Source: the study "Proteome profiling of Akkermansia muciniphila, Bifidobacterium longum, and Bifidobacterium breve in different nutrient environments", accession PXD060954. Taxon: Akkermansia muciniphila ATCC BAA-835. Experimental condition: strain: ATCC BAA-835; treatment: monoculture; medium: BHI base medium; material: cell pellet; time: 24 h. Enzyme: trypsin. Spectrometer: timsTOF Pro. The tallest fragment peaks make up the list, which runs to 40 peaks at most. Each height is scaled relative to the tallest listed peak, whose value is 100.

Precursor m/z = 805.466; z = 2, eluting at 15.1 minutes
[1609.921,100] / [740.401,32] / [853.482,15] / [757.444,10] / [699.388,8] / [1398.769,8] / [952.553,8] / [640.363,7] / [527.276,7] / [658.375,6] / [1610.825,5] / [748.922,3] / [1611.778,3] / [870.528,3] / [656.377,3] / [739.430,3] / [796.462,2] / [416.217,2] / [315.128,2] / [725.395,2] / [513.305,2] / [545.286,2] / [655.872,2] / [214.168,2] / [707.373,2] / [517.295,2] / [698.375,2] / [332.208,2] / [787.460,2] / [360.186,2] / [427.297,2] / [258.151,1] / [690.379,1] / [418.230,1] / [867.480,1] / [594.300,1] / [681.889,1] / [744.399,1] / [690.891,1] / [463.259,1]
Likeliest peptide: LVSGSTLVIPARPGDK
Confidence: firm, 99%
Not ruled out: n/a
Formula: C71H124N20O22 | Explained intensity: 83% | Bond coverage: 8 of 15 | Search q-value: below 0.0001 | Stretches of unproven order: G4-T6, P10-R12, P13-K16
Peak labels: 416.217 is y4+; 517.295 is a6+; 527.276 is b6-H2O+; 545.286 is b6+; 594.300 is int. PARPGD; 640.363 is b7-H2O+; 655.872 is y13++; 656.377 is y13++ M+1; 658.375 is b7+; 690.379 is y14-H2O++; 699.388 is y14++; 739.430 is b8-H2O+; 740.401 is y7+; 748.922 is y15++; 757.444 is b8+; 796.462 is precursor-H2O++; 853.482 is y8+; 870.528 is b9+; 952.553 is y9+; 1609.921 is precursor+